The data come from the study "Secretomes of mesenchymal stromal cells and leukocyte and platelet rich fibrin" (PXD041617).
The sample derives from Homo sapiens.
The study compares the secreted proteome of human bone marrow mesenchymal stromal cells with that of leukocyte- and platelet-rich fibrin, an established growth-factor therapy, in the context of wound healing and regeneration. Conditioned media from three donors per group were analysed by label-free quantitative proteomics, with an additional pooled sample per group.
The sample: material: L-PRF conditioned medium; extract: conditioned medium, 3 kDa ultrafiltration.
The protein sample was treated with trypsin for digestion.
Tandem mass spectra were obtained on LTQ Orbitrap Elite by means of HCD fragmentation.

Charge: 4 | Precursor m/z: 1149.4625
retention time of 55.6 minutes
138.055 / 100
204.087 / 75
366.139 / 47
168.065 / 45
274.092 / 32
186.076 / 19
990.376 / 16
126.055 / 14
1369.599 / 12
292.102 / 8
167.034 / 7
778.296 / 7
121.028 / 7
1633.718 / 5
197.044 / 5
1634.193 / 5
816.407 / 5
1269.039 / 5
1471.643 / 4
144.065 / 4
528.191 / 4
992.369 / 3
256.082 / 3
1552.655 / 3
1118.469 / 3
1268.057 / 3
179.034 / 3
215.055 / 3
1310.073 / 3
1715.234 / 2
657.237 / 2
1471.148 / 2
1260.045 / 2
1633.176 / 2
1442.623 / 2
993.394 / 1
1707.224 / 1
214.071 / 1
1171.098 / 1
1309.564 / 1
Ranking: unidentified